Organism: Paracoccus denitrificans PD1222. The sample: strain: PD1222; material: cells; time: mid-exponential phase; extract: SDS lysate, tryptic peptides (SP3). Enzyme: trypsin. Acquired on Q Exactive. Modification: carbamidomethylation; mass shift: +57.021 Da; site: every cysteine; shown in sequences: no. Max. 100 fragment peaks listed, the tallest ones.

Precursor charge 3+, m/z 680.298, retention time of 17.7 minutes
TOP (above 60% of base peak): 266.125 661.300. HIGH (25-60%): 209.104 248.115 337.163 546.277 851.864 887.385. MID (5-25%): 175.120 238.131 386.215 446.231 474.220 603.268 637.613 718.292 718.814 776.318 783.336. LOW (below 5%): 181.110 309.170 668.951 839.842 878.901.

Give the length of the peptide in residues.
It contains 17 residues.

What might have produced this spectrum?
GAHAHEDYPERDDANWR
Assignment confidence: 99%

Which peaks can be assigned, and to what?
- 175.120: y1+
- 181.110: AH-CO internal
- 209.104: AH internal
- 238.131: a3+
- 248.115: b3-H2O+
- 266.125: b3+
- 337.163: b4+
- 474.220: b5+
- 546.277: y4+
- 603.268: b6+
- 637.613: y15+++
- 661.300: y5+
- 718.292: b7+
- 718.814: y11++
- 783.336: y12++
- 839.842: b15++
- 851.864: y13++
- 887.385: y14++